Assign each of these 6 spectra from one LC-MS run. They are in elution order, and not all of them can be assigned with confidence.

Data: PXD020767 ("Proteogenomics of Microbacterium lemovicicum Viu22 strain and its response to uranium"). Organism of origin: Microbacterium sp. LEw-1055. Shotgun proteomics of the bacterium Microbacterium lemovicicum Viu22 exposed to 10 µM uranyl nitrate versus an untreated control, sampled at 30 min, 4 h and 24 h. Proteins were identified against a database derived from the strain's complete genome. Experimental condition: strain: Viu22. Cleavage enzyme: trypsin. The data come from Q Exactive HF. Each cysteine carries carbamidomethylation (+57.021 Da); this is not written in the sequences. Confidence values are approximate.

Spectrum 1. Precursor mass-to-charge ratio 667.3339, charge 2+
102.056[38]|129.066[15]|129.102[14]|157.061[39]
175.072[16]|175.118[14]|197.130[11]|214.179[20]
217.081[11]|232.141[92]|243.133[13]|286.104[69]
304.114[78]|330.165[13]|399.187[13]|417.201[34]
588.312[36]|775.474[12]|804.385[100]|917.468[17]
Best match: SSELISEAVADGR (99%)
Labelled peaks:
175.118 → y1
232.141 → y2
588.312 → y6
804.385 → y8
917.468 → y9
175.072 → b2
304.114 → b3
417.201 → b4
157.061 → b2-H2O
286.104 → b3-H2O
399.187 → b4-H2O
217.081 → internal SE
243.133 → internal EL
330.165 → internal SEL
102.056 → Imm-E

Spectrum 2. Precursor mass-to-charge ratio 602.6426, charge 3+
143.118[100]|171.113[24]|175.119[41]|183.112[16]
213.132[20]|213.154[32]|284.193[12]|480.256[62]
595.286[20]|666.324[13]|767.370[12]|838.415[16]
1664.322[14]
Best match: GILVDRGDAAATADSFAR (90%)
Labelled peaks:
175.119 → y1
480.256 → y4
595.286 → y5
666.324 → y6
767.370 → y7
838.415 → y8
171.113 → b2
284.193 → b3
143.118 → a2

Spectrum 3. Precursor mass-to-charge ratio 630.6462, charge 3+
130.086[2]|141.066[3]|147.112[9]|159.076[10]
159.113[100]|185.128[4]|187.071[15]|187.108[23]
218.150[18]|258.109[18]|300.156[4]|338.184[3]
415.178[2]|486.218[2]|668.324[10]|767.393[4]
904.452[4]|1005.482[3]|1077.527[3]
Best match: SVADALDAAATHVSFTDAK (90%)
Labelled peaks:
147.112 → y1
218.150 → y2
668.324 → y6
767.393 → y7
904.452 → y8
187.108 → b2
130.086 → y1-NH3
159.113 → a2
159.076 → internal AD-CO
185.128 → internal AL
187.071 → internal AD
258.109 → internal ADA
300.156 → internal DAL
338.184 → internal THV

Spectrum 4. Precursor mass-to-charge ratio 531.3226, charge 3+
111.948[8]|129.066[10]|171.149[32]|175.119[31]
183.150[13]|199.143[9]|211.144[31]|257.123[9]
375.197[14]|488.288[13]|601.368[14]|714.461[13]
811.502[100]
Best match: VVGGLQQVPLLLAER (99%)
Labelled peaks:
175.119 → y1
375.197 → y3
488.288 → y4
601.368 → y5
714.461 → y6
811.502 → y7
199.143 → b2
171.149 → a2
183.150 → internal PL-CO
211.144 → internal PL
257.123 → internal QQ

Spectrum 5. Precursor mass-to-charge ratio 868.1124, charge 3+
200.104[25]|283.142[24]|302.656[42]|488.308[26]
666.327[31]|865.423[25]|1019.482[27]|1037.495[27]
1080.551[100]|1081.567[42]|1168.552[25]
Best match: HIGTDAAAQATMLAAVGYASVDELVK (60%)
Labelled peaks:
488.308 → y4
1080.551 → y10
666.327 → b7
865.423 → b9
1037.495 → b11
1168.552 → b12
1019.482 → b11-H2O
200.104 → internal AQ

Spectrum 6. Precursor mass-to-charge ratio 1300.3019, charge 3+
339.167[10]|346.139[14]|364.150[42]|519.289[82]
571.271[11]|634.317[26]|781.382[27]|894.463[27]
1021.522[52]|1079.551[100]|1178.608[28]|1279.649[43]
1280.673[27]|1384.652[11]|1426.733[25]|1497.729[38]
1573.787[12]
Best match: FTDLPGVQQHFNIPASTVDEEFFTVGQLFDGSSIR (90%)
Labelled peaks:
519.289 → y5
634.317 → y6
781.382 → y7
894.463 → y8
1079.551 → y10
1178.608 → y11
1279.649 → y12
1426.733 → y13
1573.787 → y14
364.150 → b3
1384.652 → b12
1497.729 → b13
346.139 → b3-H2O
571.271 → internal PASTVD